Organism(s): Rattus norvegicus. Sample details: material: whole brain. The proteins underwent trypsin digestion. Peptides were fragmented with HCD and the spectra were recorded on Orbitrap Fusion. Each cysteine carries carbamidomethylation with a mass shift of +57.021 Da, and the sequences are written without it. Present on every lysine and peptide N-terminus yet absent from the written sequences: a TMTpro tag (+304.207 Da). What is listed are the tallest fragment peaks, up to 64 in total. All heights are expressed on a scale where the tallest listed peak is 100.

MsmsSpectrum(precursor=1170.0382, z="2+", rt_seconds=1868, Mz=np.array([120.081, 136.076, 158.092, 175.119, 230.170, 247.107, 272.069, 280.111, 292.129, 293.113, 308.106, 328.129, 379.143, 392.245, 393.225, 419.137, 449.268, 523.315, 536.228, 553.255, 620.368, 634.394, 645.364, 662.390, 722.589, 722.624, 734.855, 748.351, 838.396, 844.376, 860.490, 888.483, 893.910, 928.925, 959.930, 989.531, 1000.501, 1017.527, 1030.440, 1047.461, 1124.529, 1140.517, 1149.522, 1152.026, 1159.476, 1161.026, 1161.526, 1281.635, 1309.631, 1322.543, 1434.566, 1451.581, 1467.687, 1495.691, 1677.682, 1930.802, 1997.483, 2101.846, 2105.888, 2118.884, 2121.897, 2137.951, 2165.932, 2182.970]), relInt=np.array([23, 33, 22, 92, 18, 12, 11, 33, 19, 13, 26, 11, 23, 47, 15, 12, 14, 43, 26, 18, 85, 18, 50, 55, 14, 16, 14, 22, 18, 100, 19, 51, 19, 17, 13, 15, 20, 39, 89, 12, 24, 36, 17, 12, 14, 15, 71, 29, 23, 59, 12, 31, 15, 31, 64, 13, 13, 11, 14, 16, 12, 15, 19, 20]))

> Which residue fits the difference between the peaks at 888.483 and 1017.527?
With a residue mass of 129.043, glutamate (E) matches the gap of 129.044.

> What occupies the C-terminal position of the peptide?
Arginine (R)

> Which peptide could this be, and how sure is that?
SGGRPEEYEGEYQCFAR, 0.99

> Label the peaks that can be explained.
[(175.119, "y1"), (393.225, "y3"), (553.255, "y4"), (844.376, "y6"), (1030.440, "y8"), (1159.476, "y9"), (1322.543, "y10"), (1451.581, "y11"), (1677.682, "y13"), (392.245, "b1"), (449.268, "b2"), (662.390, "b4"), (888.483, "b6"), (1017.527, "b7"), (1309.631, "b9"), (1495.691, "b11"), (748.351, "b11(2+)"), (893.910, "b13(2+)"), (1047.461, "b15(2+)"), (158.092, "y1-NH3"), (536.228, "y4-NH3"), (1434.566, "y11-NH3"), (1930.802, "y16-NH3"), (645.364, "b4-NH3"), (1000.501, "b7-NH3"), (634.394, "a4"), (860.490, "a6"), (989.531, "a7"), (1281.635, "a9"), (1161.026, "precursor-H2O(2+)"), (1161.526, "precursor-NH3(2+)"), (280.111, "int(CF-CO)"), (292.129, "int(YQ)"), (293.113, "int(EY)"), (308.106, "int(CF)"), (379.143, "int(CFA)"), (120.081, "imm F"), (136.076, "imm Y")]

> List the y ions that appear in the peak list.
y1, y3, y4, y6, y8, y9, y10, y11 and y13.

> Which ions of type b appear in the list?
b1, b2, b4, b6, b7, b9, b11, b13 and b15.